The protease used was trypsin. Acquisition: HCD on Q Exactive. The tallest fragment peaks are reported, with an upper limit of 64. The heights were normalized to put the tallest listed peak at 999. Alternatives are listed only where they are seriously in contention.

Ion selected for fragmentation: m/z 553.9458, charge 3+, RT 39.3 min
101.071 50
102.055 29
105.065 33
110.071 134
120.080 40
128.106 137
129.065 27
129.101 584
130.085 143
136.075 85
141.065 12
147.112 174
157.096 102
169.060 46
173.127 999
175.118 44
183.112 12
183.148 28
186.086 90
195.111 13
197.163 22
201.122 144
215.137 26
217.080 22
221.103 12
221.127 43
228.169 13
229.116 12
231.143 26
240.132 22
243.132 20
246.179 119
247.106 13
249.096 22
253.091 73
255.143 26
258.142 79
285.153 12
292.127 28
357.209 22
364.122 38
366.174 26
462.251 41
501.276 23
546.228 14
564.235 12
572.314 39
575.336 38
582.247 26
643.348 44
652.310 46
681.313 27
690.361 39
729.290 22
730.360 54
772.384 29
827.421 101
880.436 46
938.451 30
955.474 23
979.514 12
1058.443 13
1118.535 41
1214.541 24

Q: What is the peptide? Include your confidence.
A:
1. SIGVGQYQHDLSEVK - high, 99%

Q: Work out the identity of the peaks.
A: 173.13 is a2 | 129.10 is y1-H2O | 147.11 is y1 | 201.12 is b2 | 130.09 is y1-NH3 | 110.07 is immonium H | 246.18 is y2 | 157.10 is int(GV) | 827.42 is y7 | 186.09 is int(GQ) | 136.08 is immonium Y | 258.14 is b3 | 253.09 is int(HD) | 730.36 is y13(2+) | 101.07 is immonium Q | 652.31 is y11(2+) | 462.25 is y4 | 1118.54 is y9 | 690.36 is y6 | 575.34 is y5 | 938.45 is y8-NH3 | 102.06 is immonium E | 292.13 is int(QY) | 366.17 is int(HDL) | 955.47 is y8 | 217.08 is int(SE) | 357.21 is b4 | 240.13 is b3-H2O | 228.17 is y2-H2O | 183.11 is b2-H2O | 229.12 is int(DL) | 285.15 is int(VGQ)
Another precursor seems to contribute: KLEFKELEAAQTPR [z=3] - 175.12 is y1 | 501.28 is y4 | 572.31 is y5 | 643.35 is y6 | 772.38 is y7